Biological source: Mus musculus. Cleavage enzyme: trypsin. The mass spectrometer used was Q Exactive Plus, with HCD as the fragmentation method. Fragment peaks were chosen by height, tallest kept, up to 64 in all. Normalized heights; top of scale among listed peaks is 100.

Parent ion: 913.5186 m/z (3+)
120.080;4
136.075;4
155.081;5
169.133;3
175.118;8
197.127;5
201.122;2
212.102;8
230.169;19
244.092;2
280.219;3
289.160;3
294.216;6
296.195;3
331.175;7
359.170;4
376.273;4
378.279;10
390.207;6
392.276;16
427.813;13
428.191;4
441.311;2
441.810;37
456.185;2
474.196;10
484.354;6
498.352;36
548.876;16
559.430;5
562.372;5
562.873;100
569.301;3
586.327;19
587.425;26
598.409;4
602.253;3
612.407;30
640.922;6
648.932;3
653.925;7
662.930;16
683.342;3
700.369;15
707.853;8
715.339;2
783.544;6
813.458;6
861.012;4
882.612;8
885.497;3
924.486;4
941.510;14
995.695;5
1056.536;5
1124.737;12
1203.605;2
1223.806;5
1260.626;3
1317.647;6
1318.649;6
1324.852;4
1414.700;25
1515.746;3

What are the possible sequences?
* (+229.16)-K(+229.16)PVVLEVTPGGFDQINPVTNR [firm]

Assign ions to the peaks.
120.080,immonium F
155.081,internal PG
169.133,internal PV-CO
175.118,y_1
197.127,internal PV
201.122,internal VT
212.102,internal NP
230.169,intact tag
244.092,internal DQ
289.160,y_2
294.216,b_1^2+
296.195,internal PVV
359.170,internal PGGF
390.207,y_3
392.276,b_3^2+
441.810,b_4^2+
474.196,internal PGGFD
498.352,b_5^2+
559.430,a_1
562.873,b_6^2+
569.301,y_5-NH3
586.327,y_5
587.425,b_1
602.253,internal PGGFDQ
612.407,b_7^2+
653.925,b_8-H2O^2+
662.930,b_8^2+
683.342,y_6-NH3
700.369,y_6
707.853,y_13^2+
783.544,b_3
813.458,y_7
882.612,b_4
924.486,y_8-NH3
941.510,y_8
995.695,b_5
1056.536,y_9
1124.737,b_6
1203.605,y_10
1223.806,b_7
1260.626,y_11
1317.647,y_12
1318.649,y_12 isotope
1324.852,b_8
1414.700,y_13
1515.746,y_14

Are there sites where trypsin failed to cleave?
Count: 0.